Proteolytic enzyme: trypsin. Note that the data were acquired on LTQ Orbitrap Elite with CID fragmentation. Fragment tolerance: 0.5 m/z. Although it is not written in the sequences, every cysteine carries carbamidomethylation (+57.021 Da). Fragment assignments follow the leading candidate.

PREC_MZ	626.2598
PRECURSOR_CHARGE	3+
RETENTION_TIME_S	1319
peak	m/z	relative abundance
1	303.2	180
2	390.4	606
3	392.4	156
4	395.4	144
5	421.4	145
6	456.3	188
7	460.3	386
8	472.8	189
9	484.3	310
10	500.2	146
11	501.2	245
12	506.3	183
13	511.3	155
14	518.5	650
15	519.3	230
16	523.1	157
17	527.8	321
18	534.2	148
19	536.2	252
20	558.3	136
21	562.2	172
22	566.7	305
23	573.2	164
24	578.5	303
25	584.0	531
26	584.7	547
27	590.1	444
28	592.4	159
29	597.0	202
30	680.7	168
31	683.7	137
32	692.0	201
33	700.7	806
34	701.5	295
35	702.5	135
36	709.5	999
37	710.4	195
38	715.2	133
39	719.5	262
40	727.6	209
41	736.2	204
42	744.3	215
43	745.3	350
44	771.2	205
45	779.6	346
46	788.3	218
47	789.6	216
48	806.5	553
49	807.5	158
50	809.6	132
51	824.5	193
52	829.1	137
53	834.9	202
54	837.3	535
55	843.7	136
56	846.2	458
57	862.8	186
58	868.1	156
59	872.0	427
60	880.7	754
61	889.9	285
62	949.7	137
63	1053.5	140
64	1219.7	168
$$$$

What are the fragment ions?
303.2 → y2
390.4 → y3
518.5 → y4
719.5 → y6
806.5 → y7
584.7 → y10(2+)
709.5 → y12(2+)
846.2 → y15(2+)
460.3 → b5
824.5 → b8
456.3 → b9(2+)
536.2 → b10(2+)
680.7 → b13(2+)
1053.5 → y9 or b10-H2O
807.5 → y7+i

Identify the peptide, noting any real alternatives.
1. VSDSAYSNSCSNSQSQR, probability 99%

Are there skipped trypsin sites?
The peptide contains none.

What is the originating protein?
Period circadian protein (per, P07663), residues 15 to 31.

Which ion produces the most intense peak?
The ion y12(2+) gives the peak at m/z 709.5; it corresponds to the last 12 residues (YSNSCSNSQSQR), charge 2+.

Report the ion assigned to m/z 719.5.
The ion observed at m/z 719.5 is y6. It represents the last 6 residues (NSQSQR), charge 1+.